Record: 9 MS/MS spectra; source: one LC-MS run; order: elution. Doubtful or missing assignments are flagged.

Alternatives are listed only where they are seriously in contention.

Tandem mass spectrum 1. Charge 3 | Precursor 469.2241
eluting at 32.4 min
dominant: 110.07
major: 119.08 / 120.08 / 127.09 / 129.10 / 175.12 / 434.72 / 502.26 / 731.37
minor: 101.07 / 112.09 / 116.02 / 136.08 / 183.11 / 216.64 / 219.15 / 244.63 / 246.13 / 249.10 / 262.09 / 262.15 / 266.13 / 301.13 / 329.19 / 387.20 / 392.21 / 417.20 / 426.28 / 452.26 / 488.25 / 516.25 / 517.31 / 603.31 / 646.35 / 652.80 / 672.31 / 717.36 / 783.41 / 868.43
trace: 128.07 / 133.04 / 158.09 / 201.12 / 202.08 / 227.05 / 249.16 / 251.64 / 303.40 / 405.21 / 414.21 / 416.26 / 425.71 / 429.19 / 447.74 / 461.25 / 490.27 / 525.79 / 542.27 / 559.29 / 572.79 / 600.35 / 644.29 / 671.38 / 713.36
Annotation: y1 +R 175.12, y2 +S 262.15, y3 +E[Methyl] 405.21, y4 +P 502.26, y4^2 251.64, y5 +T 603.31, y6 +Q 731.37, y7 +H 868.43, y7^2 434.72, y8^2 +Y 516.25, y9^2 +L 572.79, y10^2 +C[Carbamidomethyl] 652.80, b2 +TC[Carbamidomethyl] 262.09, y1-NH3 158.09, y3-H2O 387.20, y6-H2O 713.36, y7-H2O^2 425.71, y10-NH3^2 644.29, internal HQ 266.13, internal YH 301.13, internal LYH 414.21, internal YHQ 429.19, internal LYHQ 542.27, imm(Q) 101.07, imm(H) 110.07, imm(R-NH3) 112.09, imm(C(cam)) 133.04, imm(Y) 136.08
Match: TC[Carbamidomethyl]LYHQTPE[Methyl]SR, strong, 90%
PTMs: carbamidomethylation on C2 and methylation on E9
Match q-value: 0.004
Species: Methanococcus maripaludis

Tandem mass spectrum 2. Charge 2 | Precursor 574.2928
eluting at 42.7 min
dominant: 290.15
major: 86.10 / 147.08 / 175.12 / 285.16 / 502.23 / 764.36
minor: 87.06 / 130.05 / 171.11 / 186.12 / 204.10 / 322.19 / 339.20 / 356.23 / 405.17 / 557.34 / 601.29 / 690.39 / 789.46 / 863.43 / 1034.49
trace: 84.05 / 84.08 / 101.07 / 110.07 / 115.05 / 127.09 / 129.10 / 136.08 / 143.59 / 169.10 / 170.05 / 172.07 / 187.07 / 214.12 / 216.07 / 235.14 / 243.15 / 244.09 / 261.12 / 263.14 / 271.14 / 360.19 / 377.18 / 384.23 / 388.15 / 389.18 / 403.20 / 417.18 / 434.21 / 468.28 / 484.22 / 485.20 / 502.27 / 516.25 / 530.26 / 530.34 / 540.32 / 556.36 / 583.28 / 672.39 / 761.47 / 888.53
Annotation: y1 +R 175.12, y2 +D 290.15, y3 +N[Deamidated] 405.17, y4 +P 502.23, y5 +V 601.29, y6 +Y 764.36, y7 +V 863.43, y9 +GN 1034.49, b2 +IG 171.11, b3 +N 285.16, b4 +V 384.23, y3-NH3 388.15, y4-H2O 484.22, y4-NH3 485.20, y5-H2O 583.28, b5-NH3 530.26, a4 356.23, internal GN 172.07, internal NV-CO 186.12, internal NV 214.12, internal VY-CO 235.14, internal VY 263.14, internal GNV 271.14, internal NVY 377.18, internal GNVY 434.21, imm(L/I) 86.10, imm(N) 87.06, imm(Y) 136.08
Match: IGNVYVPN[Deamidated]DR, very strong, 99%
PTMs: deamidation on N8
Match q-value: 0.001

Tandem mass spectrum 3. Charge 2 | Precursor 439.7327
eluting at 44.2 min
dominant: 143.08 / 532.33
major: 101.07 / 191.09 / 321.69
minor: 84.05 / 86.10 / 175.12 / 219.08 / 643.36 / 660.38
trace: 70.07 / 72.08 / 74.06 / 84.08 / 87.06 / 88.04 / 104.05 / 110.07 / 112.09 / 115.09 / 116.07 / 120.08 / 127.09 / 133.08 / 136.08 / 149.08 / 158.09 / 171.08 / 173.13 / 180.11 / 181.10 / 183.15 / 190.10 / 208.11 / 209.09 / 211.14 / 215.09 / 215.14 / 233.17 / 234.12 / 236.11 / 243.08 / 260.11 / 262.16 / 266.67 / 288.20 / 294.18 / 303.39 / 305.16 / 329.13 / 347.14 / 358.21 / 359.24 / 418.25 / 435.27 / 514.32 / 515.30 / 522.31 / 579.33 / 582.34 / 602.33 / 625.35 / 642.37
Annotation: y1 +R 175.12, y3 +IF 435.27, y4 +P 532.33, y4^2 266.67, y5 +Q 660.38, b2 +SM 219.08, b3 +Q 347.14, y1-NH3 158.09, y2-NH3 305.16, y3-NH3 418.25, y4-H2O 514.32, y4-NH3 515.30, y5-NH3 643.36, b3-H2O 329.13, a2 191.09, internal PI-CO 183.15, internal PI 211.14, internal MQ 260.11, internal PIF 358.21, imm(P) 70.07, imm(Q-NH3) 84.05, imm(L/I) 86.10, imm(Q) 101.07, imm(M) 104.05, imm(R-NH3) 112.09, imm(F) 120.08
Match: SMQPIFR, strong, 95%
PTMs: none
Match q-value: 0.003
Species: Methanococcus maripaludis

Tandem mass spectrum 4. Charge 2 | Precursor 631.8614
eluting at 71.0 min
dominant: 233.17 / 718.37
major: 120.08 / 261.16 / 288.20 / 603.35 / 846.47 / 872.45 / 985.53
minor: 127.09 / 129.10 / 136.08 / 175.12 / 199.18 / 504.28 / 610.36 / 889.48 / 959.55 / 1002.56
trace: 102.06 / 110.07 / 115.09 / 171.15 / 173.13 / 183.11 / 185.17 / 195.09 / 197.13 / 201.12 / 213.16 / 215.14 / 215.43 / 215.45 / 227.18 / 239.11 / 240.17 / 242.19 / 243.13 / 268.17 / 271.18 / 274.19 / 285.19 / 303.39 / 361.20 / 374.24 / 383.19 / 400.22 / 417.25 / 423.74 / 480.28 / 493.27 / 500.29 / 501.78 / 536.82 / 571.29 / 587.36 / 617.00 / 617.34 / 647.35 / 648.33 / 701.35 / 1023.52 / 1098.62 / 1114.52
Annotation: y1 +R 175.12, y2 +I 288.20, y3 +E 417.25, y4 +S 504.28, y5 +V 603.35, y6 +D 718.37, y7 +K[Carbamyl] 889.48, y8 +I 1002.56, y8^2 501.78, b2 +FL 261.16, b3 +I 374.24, b7 846.47, b7^2 423.74, y2-NH3 271.18, y3-NH3 400.22, y6-NH3 701.35, y7-NH3 872.45, y8-NH3 985.53, y8-NH3^2 493.27, y9-NH3 1098.62, a2 233.17, internal LI-CO 199.18, internal EI-CO 215.14, internal LI 227.18, internal EI 243.13, internal IK[Carbamyl] 285.19, imm(E) 102.06, imm(F) 120.08
Match: FLIK[Carbamyl]DVSEIR, strong, 90%
PTMs: carbamylation on K4
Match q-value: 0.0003

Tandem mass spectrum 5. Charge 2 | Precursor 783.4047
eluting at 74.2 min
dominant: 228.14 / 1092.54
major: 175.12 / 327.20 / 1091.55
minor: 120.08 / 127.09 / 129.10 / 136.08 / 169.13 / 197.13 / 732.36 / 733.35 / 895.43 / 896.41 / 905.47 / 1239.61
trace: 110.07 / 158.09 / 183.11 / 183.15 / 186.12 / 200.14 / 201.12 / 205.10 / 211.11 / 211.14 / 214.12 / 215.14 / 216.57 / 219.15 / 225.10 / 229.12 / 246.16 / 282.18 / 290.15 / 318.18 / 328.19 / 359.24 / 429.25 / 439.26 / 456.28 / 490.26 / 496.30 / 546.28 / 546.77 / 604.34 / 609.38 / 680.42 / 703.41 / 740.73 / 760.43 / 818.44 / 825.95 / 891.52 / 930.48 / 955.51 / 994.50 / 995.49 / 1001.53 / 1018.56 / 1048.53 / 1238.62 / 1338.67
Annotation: y1 +R 175.12, y2 +D 290.15, y4 +SI 490.26, y7 +GGQ[Deamidated] 733.35, y8 +Y 896.41, y9 +V 995.49, y10 +P 1092.54, y10^2 546.77, y11 +F 1239.61, y12 +V 1338.67, b2 +LN 228.14, b3 +V 327.20, y1-NH3 158.09, b2-NH3 211.11, b9-NH3 930.48, a2 200.14, internal PV-CO 169.13, internal SI-H2O 183.11, internal NV-CO 186.12, internal PV 197.13, internal SI 201.12, internal NV 214.12, internal ID 229.12, imm(F) 120.08, imm(Y) 136.08
Match: LNVFPVYGGQ[Deamidated]SIDR, strong, 95%
PTMs: deamidation on Q10
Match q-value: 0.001

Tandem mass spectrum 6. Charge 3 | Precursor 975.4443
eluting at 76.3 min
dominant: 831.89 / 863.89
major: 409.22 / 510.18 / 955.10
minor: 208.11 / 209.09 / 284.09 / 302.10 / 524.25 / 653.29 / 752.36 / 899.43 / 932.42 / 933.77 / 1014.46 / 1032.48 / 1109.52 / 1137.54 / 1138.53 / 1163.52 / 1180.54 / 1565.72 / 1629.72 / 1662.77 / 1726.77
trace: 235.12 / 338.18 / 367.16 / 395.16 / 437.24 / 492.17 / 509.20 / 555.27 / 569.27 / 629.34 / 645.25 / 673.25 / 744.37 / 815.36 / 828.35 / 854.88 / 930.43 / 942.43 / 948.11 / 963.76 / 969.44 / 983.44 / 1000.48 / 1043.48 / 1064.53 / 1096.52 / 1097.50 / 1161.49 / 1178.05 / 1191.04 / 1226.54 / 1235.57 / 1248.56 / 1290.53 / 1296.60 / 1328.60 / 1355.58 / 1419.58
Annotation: none made
Match: none found

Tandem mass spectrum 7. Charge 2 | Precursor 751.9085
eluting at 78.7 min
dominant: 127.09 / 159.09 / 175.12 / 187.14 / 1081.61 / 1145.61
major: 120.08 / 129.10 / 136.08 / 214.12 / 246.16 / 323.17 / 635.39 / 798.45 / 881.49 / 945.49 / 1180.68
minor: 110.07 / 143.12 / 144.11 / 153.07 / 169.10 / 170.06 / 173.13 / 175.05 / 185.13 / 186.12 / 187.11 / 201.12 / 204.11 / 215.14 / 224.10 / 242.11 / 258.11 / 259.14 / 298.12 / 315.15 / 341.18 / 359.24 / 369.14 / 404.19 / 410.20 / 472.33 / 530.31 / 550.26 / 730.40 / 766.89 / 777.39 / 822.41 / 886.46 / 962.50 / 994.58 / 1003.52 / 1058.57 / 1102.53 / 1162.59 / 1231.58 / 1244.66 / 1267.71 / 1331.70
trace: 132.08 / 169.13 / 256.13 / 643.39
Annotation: y1 +R 175.12, y2 +A 246.16, y3 +I 359.24, y4 +L 472.33, y5 +Y 635.39, y6 +Y 798.45, y7 +M[Oxidation] 945.49, y8 +L 1058.57, y9 +S 1145.61, y11 +SV 1331.70, b2 +K[Carbamyl]S 259.14, y7-CH4SO 881.49, y8-CH4SO 994.58, y9-CH4SO 1081.61, y10-CH4SO 1180.68, y11-CH4SO 1267.71, b2-NH3 242.11, b3-NH3 341.18, a1 144.11, imm(Y) 136.08
Match: K[Carbamyl]SVSLM[Oxidation]YYLIAR, moderate, 65%; or [Carbamyl]-KSVSLM[Oxidation]YYLIAR, very weak, 25%
Positional isomers that this scan does not fully resolve.
Species: Methanococcus maripaludis

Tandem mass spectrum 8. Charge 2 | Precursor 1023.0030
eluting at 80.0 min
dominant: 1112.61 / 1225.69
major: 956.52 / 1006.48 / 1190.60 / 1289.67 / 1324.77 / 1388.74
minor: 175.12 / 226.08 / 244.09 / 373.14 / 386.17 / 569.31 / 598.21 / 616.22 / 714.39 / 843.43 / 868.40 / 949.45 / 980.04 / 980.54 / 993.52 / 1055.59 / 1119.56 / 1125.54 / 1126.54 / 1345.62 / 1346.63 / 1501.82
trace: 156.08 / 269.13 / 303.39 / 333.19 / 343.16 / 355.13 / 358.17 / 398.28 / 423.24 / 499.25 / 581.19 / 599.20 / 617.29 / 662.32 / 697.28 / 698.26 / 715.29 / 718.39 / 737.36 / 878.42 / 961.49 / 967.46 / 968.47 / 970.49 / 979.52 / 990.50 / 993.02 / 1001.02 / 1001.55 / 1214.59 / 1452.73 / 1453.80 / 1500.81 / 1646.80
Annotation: y1 +R 175.12, y6 718.39, y12 1452.73, y14 +GH 1646.80, prec-CH4SO^2 990.50
Match: M[Oxidation]HLGHGLNWTYMDIIAR isolated at M+1, weak, 40%

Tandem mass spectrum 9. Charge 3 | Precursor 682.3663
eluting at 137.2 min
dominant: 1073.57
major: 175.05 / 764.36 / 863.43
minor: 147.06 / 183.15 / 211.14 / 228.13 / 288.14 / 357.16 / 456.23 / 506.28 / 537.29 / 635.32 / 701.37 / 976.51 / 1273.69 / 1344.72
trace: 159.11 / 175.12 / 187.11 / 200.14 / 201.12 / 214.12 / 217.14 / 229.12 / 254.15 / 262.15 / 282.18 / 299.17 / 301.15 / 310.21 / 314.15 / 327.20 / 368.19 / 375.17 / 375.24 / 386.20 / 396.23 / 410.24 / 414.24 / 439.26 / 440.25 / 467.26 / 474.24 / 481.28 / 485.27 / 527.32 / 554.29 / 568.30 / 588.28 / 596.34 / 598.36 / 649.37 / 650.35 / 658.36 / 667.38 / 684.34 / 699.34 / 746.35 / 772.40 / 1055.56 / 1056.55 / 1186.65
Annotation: y1 +R 175.12, y2 +S 262.15, y3 +I 375.24, y4 +M 506.28, y5 +E 635.32, y6 +E 764.36, y7 +V 863.43, y8 +I 976.51, y9 +P 1073.57, y9^2 537.29, y10 +L 1186.65, y11 +S 1273.69, y12 +A 1344.72, b1 +[Carbamyl]-M 175.05, b2 +L 288.14, b3 +S 375.17, b4 +V 474.24, b5 +N 588.28, b6 +L 701.37, b7 +A 772.40, y6-H2O 746.35, y9-H2O 1055.56, y9-NH3 1056.55, b3-H2O 357.16, b4-H2O 456.23, b6-NH3 684.34, a1 147.06, internal SV-CO 159.11, internal LP-CO 183.15, internal SV 187.11, internal NL-CO 200.14, internal LS 201.12, internal LP 211.14, internal VN 214.12, internal NL 228.13, internal VE 229.12, internal NLA 299.17, internal SVN 301.15, internal PIV 310.21, internal VNL 327.20, internal NLAS 386.20, internal LSVN 414.24, internal PIVE 439.26, internal PIVEE 568.30, internal PIVEEM 699.34
Match: [Carbamyl]-MLSVNLASLPIVEEMISR, strong, 90%
PTMs: carbamylation on the N-terminus
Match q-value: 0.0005
Species: Methanococcus maripaludis

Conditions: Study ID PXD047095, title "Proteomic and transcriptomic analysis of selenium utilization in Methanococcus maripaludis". Biological source: Methanococcus maripaludis. Digested with trypsin. MS2 spectra: HCD, acquired on Q Exactive.